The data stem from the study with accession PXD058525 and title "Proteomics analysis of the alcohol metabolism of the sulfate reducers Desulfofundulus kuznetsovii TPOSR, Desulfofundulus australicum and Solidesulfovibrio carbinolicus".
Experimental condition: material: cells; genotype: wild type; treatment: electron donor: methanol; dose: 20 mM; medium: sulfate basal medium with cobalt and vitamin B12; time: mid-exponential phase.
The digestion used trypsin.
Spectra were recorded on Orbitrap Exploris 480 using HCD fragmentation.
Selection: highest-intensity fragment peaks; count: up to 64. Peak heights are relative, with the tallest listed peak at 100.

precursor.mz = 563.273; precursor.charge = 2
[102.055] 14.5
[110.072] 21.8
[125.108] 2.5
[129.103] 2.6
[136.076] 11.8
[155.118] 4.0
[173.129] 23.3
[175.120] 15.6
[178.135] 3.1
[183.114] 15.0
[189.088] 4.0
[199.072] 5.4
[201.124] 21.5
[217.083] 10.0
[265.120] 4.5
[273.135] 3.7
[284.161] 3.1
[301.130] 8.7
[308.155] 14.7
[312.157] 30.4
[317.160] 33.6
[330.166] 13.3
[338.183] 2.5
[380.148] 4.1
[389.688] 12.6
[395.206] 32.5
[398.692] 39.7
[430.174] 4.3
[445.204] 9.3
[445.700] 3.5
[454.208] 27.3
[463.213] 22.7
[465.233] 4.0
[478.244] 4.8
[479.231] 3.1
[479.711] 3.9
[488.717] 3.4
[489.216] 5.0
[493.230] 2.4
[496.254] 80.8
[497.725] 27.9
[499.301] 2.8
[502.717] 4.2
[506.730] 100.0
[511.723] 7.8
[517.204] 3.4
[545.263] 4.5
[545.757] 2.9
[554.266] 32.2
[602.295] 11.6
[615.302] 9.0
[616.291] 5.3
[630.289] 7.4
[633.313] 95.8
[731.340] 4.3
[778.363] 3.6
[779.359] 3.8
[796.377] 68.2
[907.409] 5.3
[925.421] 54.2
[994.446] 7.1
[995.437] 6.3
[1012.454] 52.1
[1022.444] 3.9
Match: LSEYHTGYR, 99%
Modifications: none | Molecular formula: C50H72N14O16 | Calculated monoisotopic mass: 1124.5251 Da | Matched intensity: 92% | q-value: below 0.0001 | Measured neutral mass: 1124.531 Da
Matched peaks: 102.06 E immonium, 110.07 H immonium, 136.08 Y immonium, 173.13 a2, 175.12 y1, 183.11 b2-H2O, 189.09 int(SE-CO), 199.07 int(SE-H2O), 201.12 b2, 217.08 int(SE), 273.14 int(YH-CO), 301.13 int(YH), 308.16 y5-H2O²⁺, 312.16 b3-H2O, 317.16 y5²⁺, 330.17 b3, 338.18 y2, 380.15 int(SEY), 389.69 y6-H2O²⁺, 395.21 y3, 398.69 y6²⁺, 430.17 int(EYH), 454.21 y7-H2O²⁺, 463.21 y7²⁺, 465.23 a4, 478.24 y4-H2O, 479.23 y4-NH3, 493.23 b4, 496.25 y4, 497.73 y8-H2O²⁺, 506.73 y8²⁺, 517.20 int(SEYH), 554.27 p-H2O²⁺, 602.30 a5, 615.30 y5-H2O, 616.29 y5-NH3, 630.29 b5, 633.31 y5, 731.34 b6, 778.36 y6-H2O, 796.38 y6, 907.41 y7-H2O, 925.42 y7, 994.45 y8-H2O, 1012.45 y8